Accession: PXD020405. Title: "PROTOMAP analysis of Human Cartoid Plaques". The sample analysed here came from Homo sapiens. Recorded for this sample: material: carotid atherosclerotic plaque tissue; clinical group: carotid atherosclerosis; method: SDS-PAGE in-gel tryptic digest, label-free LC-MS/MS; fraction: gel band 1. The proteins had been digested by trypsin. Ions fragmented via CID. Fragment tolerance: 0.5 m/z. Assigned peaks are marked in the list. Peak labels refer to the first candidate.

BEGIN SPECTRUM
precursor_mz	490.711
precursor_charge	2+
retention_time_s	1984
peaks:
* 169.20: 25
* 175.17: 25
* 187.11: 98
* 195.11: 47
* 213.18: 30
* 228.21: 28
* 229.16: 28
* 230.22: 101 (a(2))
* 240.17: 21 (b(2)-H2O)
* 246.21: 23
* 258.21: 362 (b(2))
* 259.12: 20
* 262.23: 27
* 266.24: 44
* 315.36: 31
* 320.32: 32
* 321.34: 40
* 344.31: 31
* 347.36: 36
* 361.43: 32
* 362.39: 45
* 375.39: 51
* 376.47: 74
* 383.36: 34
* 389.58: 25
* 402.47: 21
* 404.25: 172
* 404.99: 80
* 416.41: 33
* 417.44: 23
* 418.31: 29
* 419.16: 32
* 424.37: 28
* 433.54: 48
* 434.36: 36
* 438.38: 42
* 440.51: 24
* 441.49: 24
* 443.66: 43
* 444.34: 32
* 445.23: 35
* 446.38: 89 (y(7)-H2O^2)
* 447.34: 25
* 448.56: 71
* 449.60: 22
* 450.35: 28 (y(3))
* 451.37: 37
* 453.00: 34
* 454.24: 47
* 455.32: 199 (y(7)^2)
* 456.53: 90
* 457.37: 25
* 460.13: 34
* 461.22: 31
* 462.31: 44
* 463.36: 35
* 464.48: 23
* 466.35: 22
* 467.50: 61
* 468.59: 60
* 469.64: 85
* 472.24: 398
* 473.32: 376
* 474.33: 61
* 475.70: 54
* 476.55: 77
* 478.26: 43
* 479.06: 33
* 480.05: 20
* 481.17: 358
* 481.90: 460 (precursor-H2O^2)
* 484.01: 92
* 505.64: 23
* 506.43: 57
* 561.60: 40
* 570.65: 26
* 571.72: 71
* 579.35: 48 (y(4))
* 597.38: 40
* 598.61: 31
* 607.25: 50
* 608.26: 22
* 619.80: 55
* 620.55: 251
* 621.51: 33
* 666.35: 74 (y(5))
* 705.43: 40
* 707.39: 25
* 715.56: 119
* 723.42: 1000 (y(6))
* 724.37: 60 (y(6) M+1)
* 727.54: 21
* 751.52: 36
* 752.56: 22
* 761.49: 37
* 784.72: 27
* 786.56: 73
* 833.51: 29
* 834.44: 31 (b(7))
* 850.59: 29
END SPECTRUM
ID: AWGSEC[+71.0371]EK, probability 0.70
Measured neutral mass: 979.407 Da